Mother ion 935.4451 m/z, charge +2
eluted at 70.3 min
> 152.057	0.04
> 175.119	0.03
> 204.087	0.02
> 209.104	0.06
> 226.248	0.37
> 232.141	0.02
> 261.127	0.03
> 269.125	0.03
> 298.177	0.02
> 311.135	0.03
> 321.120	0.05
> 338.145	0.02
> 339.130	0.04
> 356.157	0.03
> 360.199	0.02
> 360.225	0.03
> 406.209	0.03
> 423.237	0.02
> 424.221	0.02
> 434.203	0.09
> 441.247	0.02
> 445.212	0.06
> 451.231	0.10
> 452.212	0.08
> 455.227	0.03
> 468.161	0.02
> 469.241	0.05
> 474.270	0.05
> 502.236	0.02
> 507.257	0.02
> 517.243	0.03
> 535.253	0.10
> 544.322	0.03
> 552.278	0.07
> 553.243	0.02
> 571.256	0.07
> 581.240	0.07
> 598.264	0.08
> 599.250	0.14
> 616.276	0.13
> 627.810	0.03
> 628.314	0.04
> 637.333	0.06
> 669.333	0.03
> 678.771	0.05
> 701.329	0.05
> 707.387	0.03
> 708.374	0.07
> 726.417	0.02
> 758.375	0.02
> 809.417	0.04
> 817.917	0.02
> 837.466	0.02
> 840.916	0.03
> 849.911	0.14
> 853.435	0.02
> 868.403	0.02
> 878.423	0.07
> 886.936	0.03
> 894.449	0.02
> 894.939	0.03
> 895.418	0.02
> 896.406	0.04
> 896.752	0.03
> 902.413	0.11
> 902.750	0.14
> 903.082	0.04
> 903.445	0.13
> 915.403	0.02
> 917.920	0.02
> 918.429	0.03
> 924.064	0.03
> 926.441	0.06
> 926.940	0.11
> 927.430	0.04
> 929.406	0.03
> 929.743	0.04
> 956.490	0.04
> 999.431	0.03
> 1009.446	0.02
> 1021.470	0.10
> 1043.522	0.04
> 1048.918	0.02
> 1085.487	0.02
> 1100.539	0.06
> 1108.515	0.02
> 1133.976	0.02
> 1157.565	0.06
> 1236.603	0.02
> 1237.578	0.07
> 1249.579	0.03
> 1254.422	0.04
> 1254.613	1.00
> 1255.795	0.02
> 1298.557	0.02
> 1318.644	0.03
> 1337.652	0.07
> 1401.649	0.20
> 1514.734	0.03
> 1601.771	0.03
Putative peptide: NGPSLM(+15.99)PGGSFTAYNNVK, probability 99%
Intensity explained: 58%; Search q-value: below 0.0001; Precursor neutral mass: 1868.876 Da; Residues the ladder does not order: N16-K18
Fragment annotation:
  360.225 y3
  474.270 y4
  637.333 y5
  708.374 y6
  809.417 y7
  956.490 y8
  1043.522 y9
  1100.539 y10
  1157.565 y11
  1254.613 y12
  627.810 y12^2
  1401.649 y13
  701.329 y13^2
  1514.734 y14
  1601.771 y15
  849.911 y16^2
  878.423 y17^2
  269.125 b3
  356.157 b4
  469.241 b5
  616.276 b6
  1236.603 y12-H2O
  1237.578 y12-NH3
  1337.652 y13-CH4SO
  669.333 y13-CH4SO^2
  817.917 y16-CH4SO^2
  338.145 b4-H2O
  339.130 b4-NH3
  451.231 b5-H2O
  452.212 b5-NH3
  552.278 b6-CH4SO
  598.264 b6-H2O
  599.250 b6-NH3
  441.247 a5
  903.445 precursor-CH4SO^2
  926.441 precursor-H2O^2
  926.940 precursor-NH3^2
  261.127 int. LM(+15.99)
  298.177 int. PSL
  445.212 int. PSLM(+15.99)
  628.314 y12^2 13C

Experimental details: This sample is of Arabidopsis thaliana origin. Sample conditions: strain: Col-0; genotype: wild type; material: root; treatment: abscisic acid (ABA); dose: 50 µM; time: 0 min; extract: phosphopeptide enrichment (HAMMOC). Proteolysis was carried out with trypsin. The peptide ions were fragmented by HCD; the mass spectrometer was Q Exactive.